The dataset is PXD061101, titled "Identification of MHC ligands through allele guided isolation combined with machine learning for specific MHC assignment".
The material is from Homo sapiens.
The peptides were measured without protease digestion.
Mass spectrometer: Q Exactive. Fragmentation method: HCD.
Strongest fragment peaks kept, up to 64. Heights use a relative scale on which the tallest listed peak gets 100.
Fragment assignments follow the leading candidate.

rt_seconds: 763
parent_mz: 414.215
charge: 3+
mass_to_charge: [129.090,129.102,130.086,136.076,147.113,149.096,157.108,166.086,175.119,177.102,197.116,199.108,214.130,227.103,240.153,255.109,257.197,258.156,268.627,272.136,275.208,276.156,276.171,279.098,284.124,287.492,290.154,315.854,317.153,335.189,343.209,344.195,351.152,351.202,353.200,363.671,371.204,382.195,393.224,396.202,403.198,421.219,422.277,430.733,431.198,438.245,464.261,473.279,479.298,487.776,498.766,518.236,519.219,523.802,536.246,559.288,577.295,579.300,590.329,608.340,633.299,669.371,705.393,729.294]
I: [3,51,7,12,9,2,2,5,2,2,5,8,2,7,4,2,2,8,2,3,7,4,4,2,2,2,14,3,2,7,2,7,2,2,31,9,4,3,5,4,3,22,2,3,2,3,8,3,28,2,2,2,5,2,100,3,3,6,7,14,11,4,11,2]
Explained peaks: 536.246 (b4), 129.102 (y1-H2O), 353.200 (y6++), 479.298 (y4), 421.219 (b3), 608.340 (y5), 136.076 (imm. Y), 705.393 (y6), 633.299 (b5), 147.113 (y1), 258.156 (b2), 199.108 (PE-CO internal), 275.208 (y2), 130.086 (y1-NH3), 590.329 (y5-H2O), 227.103 (PE internal), 344.195 (y6-H2O++), 393.224 (a3), 519.219 (b4-NH3), 240.153 (y4++), 276.171 (FK internal), 559.288 (PEGFK internal), 284.124 (PEG internal), 257.197 (y2-H2O), 518.236 (b4-H2O), 317.153 (b5++), 268.627 (b4++), 279.098 (YD internal), 422.277 (y3)
Call: RTYDPEGFKK
ID confidence: very high, 99%
Competing matches: -
Theoretical neutral mass: 1239.6248 Da | Intensity explained: 75% | Cleavages seen: 8 of 9 | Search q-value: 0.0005 | Neutral mass: 1239.623 Da